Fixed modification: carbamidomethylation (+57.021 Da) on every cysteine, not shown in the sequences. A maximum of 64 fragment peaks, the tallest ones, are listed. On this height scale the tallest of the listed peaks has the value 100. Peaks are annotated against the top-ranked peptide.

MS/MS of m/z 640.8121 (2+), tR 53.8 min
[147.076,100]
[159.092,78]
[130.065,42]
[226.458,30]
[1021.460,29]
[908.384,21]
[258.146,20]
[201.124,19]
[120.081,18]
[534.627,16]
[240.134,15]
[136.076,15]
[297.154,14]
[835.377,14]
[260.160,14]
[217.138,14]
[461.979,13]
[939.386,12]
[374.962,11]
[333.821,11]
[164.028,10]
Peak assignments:
ion	m/z
y2	147.08
immonium W	159.09
b9	1021.46
b3	258.15
b2	201.12
immonium F	120.08
b3-H2O	240.13
b8	835.38
y3	260.16
Top candidate: ISGLSFDDWIGA
P(correct): 90%
Close rivals: none
Precursor error: +0.9 ppm

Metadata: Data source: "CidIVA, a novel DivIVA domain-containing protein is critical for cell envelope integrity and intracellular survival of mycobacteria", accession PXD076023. Sample conditions: organism: Mycobacterium smegmatis; material: cell lysate immunoprecipitate; treatment: anti-FLAG pull-down; time: 12 h growth. Protease used: trypsin. Spectra were recorded on orbitrap using HCD fragmentation.